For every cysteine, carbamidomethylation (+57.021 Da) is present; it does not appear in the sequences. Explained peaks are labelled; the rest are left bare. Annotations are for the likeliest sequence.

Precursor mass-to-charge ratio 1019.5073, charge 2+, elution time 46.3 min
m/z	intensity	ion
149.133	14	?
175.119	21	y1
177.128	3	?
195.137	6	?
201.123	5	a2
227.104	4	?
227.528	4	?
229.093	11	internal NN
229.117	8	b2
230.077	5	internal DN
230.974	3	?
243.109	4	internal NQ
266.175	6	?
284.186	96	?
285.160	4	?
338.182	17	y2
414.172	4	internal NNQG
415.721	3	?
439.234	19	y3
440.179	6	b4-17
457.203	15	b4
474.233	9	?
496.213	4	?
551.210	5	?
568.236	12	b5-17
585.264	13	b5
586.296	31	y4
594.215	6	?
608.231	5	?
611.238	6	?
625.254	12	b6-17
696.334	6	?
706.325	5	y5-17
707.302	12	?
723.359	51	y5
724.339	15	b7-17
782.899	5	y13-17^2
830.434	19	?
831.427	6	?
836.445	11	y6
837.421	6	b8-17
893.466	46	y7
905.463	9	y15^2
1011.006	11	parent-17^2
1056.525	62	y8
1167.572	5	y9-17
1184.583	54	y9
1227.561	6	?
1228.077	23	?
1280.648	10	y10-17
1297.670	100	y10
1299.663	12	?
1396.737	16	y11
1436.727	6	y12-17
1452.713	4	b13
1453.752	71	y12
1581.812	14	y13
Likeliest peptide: LDNNQGVLQYGLHFTYR
ID confidence: near certain, 99%
Modified residues: none | Elemental formula: C92H136N26O27 | Precursor error: -3.3 ppm | Explained intensity: 72% | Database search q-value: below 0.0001 | Observed mass: 2037.000 Da | Residues whose order the peaks leave open: L1-D2

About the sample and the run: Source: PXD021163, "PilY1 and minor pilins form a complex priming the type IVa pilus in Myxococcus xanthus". Origin (species): Myxococcus xanthus DK 1622. Sample details: strain: DK1622 derivative. Protease: trypsin. Measured on Q Exactive.